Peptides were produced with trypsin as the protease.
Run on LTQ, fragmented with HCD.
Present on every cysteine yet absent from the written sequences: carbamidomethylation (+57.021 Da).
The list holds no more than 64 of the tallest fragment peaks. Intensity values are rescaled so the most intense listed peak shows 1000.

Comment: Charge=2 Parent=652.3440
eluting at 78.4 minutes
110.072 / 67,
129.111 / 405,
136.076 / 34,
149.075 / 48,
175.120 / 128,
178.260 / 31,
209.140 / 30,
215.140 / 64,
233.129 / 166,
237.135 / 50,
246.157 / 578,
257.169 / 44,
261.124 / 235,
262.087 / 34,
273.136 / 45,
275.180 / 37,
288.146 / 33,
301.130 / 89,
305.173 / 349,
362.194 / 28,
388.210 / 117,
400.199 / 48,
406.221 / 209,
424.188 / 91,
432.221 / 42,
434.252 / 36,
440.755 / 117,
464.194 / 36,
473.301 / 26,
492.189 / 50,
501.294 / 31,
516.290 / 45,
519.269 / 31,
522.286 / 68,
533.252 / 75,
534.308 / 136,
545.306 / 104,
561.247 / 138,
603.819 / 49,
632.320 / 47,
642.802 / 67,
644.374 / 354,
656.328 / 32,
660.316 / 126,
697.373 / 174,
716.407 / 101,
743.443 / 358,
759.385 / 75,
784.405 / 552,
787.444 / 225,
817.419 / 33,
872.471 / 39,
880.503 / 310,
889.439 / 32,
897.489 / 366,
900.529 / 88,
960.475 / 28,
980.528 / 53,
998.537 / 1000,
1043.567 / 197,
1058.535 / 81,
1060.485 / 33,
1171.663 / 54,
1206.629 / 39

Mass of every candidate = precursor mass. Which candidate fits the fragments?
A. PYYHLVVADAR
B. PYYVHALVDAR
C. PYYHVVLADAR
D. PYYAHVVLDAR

Chosen: C (PYYHVVLADAR). b and y ions matched in the spectrum: 15 for A, 13 for B, 19 for C and 11 for D.

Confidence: almost certain
Peaks accounted for:
- 110.072: imm(H)
- 136.076: imm(Y)
- 175.120: y1
- 209.140: int(HV-28)
- 233.129: a2
- 237.135: int(HV)
- 246.157: y2
- 261.124: b2
- 273.136: int(YH-28)
- 301.130: int(YH)
- 400.199: int(YHV)
- 424.188: b3
- 432.221: y4
- 440.755: y8^2
- 464.194: int(YYH)
- 522.286: y9^2
- 533.252: a4
- 545.306: y5
- 561.247: b4
- 603.819: y10^2
- 632.320: a5
- 644.374: y6
- 660.316: b5
- 743.443: y7
- 759.385: b6
- 872.471: b7
- 880.503: y8
- 1043.567: y9
- 1058.535: b9
- 1206.629: y10